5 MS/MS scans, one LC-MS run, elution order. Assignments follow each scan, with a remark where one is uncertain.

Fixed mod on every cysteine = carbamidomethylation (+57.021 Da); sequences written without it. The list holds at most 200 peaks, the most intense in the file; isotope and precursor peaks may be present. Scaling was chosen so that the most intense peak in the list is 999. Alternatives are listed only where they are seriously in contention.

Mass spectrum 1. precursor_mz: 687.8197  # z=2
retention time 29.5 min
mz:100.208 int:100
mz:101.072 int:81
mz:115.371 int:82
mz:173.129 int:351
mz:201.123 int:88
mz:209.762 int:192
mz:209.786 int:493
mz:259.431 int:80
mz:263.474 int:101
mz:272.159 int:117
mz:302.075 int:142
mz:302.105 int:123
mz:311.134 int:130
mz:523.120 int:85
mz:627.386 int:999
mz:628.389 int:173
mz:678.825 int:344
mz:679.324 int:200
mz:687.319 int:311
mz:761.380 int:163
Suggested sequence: none found
Precursor neutral mass: 1373.625 Da

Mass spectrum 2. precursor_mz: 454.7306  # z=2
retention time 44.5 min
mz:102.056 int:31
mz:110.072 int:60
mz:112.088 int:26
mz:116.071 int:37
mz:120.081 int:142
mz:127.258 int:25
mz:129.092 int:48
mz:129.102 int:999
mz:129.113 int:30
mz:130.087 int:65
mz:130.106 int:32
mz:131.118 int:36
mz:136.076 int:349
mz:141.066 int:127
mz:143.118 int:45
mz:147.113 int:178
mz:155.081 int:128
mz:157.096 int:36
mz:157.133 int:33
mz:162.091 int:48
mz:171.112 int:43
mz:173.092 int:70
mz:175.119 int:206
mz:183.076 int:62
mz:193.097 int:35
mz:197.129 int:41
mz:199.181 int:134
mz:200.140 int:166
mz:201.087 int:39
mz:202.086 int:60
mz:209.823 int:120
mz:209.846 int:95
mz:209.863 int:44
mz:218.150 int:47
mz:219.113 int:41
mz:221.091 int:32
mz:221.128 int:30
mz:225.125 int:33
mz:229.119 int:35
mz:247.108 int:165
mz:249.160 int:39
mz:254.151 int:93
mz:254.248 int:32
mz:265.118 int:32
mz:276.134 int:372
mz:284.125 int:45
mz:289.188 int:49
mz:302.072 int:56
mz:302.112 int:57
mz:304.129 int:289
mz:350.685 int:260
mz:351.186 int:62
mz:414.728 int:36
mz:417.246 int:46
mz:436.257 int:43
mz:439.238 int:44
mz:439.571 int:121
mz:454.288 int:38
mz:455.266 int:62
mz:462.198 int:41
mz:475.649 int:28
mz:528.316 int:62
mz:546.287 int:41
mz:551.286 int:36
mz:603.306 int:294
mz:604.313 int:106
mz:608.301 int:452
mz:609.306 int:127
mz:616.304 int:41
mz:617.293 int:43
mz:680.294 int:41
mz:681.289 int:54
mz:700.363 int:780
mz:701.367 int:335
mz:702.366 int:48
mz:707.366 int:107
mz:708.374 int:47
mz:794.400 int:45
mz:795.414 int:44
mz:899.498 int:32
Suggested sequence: unknown
Precursor neutral mass: 907.447 Da

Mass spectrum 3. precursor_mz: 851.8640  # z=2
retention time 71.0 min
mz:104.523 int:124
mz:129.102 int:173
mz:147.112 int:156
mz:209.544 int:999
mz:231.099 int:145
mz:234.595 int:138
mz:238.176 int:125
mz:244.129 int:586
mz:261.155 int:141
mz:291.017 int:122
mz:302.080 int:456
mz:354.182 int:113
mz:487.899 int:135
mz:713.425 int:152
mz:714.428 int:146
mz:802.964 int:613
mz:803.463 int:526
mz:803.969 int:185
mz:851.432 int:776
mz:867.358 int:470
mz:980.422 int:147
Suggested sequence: no reliable match
Precursor neutral mass: 1701.713 Da

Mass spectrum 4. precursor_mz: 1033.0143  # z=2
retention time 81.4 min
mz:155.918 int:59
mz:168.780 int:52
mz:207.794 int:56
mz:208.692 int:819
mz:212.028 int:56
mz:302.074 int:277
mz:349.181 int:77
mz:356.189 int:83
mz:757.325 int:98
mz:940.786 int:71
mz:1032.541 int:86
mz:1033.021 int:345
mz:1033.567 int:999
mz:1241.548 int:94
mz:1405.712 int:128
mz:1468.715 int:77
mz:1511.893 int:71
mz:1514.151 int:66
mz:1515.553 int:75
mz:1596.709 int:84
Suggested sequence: VQQLQNLNEQIYNMSSR
How sure: 70%
Not ruled out: anything else [30%]
Precursor neutral mass: 2064.014 Da
Interpreted peaks:
349.181	y3
757.325	y6
1241.548	y10
356.189	b3

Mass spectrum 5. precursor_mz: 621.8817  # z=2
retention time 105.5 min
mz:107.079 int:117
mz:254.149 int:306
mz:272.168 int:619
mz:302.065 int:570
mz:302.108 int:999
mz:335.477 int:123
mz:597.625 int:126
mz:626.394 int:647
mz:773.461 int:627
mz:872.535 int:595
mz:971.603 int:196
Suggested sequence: ASIVVFGPLLAR
How sure: 90%
Not ruled out: n/a
Modified residues: none | Elemental formula: C59H99N15O14 | Monoisotopic mass: 1241.7496 Da | Backbone bonds with an ion: 4 of 11 | Precursor neutral mass: 1241.749 Da | Stretches of unproven order: A1-I3, G7-R12
Interpreted peaks:
626.394	y6
773.461	y7
872.535	y8
971.603	y9
254.149	b3-18

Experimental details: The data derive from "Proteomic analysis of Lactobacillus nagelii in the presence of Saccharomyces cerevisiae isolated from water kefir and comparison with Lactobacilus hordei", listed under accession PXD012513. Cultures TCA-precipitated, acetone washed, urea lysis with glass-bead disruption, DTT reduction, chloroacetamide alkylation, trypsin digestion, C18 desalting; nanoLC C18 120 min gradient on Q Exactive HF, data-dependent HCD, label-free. Conditions of this sample: organism: Liquorilactobacillus hordei; strain: TMW 1.1822; material: whole culture cells; treatment: none (single culture); time: 10 hour; medium: water kefir medium. Proteins were digested with trypsin. Instrument: Q Exactive HF, HCD.